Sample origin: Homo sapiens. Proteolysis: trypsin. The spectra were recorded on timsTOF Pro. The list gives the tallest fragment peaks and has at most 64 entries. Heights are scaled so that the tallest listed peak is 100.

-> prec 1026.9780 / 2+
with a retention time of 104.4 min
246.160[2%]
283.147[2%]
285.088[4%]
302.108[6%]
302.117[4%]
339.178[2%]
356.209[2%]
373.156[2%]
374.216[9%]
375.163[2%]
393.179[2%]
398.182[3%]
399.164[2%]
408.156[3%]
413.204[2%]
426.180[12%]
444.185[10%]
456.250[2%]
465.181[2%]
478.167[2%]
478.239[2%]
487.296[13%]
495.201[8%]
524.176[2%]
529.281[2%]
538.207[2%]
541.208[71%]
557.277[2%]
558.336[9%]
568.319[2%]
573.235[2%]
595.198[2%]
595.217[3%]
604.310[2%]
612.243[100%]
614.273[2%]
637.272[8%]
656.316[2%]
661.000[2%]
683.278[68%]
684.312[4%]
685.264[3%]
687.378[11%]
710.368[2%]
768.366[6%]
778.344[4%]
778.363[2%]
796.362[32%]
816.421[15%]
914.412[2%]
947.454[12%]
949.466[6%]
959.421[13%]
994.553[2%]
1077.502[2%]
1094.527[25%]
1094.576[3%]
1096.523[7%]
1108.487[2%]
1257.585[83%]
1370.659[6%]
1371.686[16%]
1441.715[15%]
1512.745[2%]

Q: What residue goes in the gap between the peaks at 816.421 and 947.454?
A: The distance between the peaks is 131.033, which fits the residue mass of methionine (M), 131.040.

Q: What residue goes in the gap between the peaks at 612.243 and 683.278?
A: Observed 71.035, residue mass 71.037, matched to alanine (A).

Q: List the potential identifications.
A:
#1 (-17.03)-QQWDAAIYFMEEALQAR (confident, 99%)

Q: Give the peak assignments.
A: 246.160 y2, 374.216 y3, 487.296 y4, 558.336 y5, 687.378 y6, 816.421 y7, 947.454 y8, 1094.527 y9, 1257.585 y10, 1370.659 y11, 1441.715 y12, 1512.745 y13, 426.180 b3, 541.208 b4, 612.243 b5, 683.278 b6, 796.362 b7, 959.421 b8, 1077.502 y9-NH3, 524.176 b4-NH3, 595.217 b5-NH3, 778.344 b7-H2O, 398.182 a3, 768.366 a7, 408.156 internal-FME, 444.185 internal-WDAA

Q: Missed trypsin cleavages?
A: None were missed.

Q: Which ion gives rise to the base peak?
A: m/z: 612.243 | Ion: b5 | Description: the first 5 residues (QQWDA), charge 1+